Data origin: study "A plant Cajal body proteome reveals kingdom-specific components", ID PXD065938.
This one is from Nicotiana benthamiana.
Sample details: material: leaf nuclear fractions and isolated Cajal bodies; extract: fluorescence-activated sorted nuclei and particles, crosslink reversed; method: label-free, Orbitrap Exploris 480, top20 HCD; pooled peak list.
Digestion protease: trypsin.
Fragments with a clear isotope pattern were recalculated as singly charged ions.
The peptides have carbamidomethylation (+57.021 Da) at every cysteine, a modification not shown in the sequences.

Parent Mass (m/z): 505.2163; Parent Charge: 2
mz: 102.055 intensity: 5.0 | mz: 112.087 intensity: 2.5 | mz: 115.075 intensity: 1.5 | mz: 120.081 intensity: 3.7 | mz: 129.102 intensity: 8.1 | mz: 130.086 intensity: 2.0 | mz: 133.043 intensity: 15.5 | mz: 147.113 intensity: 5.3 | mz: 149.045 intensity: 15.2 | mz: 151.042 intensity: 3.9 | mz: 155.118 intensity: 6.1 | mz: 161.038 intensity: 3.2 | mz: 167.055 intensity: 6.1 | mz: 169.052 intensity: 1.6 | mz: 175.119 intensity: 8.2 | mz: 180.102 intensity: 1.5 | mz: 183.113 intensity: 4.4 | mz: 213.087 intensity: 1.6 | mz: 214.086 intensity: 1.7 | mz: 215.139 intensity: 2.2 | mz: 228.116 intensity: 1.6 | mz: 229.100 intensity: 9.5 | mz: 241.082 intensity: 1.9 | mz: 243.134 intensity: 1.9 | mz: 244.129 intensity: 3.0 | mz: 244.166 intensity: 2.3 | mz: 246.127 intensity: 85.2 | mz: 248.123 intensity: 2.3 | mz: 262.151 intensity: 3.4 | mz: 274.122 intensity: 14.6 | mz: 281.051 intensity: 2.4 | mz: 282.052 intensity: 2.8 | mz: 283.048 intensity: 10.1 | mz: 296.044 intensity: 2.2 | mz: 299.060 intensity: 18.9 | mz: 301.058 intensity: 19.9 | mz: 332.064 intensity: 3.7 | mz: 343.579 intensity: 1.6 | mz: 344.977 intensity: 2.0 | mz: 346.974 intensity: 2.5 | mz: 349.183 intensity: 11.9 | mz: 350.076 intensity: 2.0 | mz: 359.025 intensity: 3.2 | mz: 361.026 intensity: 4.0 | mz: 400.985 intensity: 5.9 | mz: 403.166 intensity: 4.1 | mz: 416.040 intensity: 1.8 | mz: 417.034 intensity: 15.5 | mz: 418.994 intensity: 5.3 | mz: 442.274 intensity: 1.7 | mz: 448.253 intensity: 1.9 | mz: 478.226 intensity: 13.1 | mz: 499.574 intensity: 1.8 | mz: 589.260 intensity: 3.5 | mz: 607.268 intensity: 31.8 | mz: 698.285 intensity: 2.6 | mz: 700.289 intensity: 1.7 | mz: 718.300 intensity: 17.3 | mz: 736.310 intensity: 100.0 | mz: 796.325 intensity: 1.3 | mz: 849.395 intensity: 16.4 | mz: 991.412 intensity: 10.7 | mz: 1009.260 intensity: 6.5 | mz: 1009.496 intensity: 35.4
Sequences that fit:
1. CLEEESSR - 99%
Calculated monoisotopic mass: 1008.4182 Da; Intensity explained: 57%; Measured neutral mass: 1008.418 Da
Interpreted peaks: 102.055 [E immonium]; 112.087 [R-NH3 immonium]; 133.043 [a1]; 175.119 [y1]; 215.139 [internal LE-CO]; 243.134 [internal LE]; 246.127 [a2]; 262.151 [y2]; 274.122 [b2]; 349.183 [y3]; 403.166 [b3]; 478.226 [y4]; 589.260 [y5-H2O]; 607.268 [y5]; 718.300 [y6-H2O]; 736.310 [y6]; 849.395 [y7]